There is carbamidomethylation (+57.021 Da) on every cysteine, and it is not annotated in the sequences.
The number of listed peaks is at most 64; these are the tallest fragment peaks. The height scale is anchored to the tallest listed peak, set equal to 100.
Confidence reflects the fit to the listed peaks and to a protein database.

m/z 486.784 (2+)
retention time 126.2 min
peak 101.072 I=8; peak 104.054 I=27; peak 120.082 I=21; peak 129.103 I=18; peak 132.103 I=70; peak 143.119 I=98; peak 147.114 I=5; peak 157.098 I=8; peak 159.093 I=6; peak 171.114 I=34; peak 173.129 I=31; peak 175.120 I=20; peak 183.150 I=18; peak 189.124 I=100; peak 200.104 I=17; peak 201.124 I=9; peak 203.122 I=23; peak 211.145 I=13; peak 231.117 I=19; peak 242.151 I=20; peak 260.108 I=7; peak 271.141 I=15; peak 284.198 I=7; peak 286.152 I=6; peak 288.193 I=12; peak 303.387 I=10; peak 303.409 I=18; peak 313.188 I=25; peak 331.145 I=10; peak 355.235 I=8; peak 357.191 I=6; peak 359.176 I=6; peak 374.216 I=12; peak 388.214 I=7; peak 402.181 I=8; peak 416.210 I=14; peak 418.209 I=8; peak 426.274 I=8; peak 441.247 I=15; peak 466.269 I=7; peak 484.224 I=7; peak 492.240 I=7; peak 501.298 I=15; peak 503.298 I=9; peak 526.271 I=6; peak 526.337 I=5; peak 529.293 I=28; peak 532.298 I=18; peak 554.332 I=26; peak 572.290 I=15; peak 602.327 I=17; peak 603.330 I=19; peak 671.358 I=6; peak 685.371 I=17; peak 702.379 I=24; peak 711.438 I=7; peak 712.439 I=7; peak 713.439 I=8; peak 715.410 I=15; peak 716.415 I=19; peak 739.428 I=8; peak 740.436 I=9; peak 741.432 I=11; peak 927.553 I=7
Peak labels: y1 at 132.103 | y2 at 189.124 | y3 at 288.193 | b2 at 171.114 | b3 at 284.198 | b4 at 355.235 | b5 at 426.274 | b6 at 554.332 | b7 at 685.371 | a2 at 143.119 | a6 at 526.337 | int. GIA at 242.151 | int. AAQ at 271.141 | int. GIAA at 313.188 | int. AQM at 331.145 | int. QMV at 359.176 | int. AAQM at 402.181 | imm(Q) at 101.072 | imm(M) at 104.054
What it could be:
1. IGIAAQMVGL (confidence 99%)
Calculated monoisotopic mass: 971.5474 Da; Explained intensity: 47%; Neutral mass: 971.553 Da; Termini: one end was not made by the enzyme

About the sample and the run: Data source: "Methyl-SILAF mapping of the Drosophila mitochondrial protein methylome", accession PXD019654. The origin of the sample is Drosophila melanogaster. The study maps mitochondrial protein methylation in Drosophila larvae using stable isotope labelling of amino acids in flies (methyl-SILAF) on holidic food. These runs appear to test whether folate species contribute methyl groups to proteins: larvae were fed heavy-labelled serine and total lysates were compared with a background run. For digestion, trypsin was used. Note that fragmentation was by HCD.